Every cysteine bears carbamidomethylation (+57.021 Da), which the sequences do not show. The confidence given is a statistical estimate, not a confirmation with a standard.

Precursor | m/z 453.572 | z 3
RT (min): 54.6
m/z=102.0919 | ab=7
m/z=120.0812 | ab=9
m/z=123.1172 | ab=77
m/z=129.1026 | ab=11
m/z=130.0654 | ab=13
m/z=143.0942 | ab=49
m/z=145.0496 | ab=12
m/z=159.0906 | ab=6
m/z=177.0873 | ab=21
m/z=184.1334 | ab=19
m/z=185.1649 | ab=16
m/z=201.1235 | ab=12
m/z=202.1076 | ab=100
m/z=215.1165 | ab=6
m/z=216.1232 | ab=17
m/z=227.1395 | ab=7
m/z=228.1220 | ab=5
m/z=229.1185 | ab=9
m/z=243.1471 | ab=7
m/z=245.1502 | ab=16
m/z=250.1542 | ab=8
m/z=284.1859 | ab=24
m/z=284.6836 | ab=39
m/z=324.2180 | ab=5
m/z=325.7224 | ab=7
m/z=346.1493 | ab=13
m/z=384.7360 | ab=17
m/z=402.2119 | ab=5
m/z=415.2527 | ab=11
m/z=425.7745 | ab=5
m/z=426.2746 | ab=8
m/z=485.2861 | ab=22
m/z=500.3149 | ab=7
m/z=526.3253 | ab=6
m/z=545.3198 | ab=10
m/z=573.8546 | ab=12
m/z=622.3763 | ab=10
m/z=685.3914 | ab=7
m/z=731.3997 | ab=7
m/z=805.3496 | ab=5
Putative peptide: VLDLITHMDKSS
Match probability: 60%
Explained peaks: a2 at 185.1649 | y7 at 805.3496

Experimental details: The analysed material came from Ectocarpus siliculosus. Recorded for this sample: strain: Ec32; material: histones from isolated nuclei; extract: acid-extracted histones, SDS-PAGE gel band, protease digest. Protein cleavage by trypsin. Instrument and fragmentation method: Q Exactive HF-X, HCD.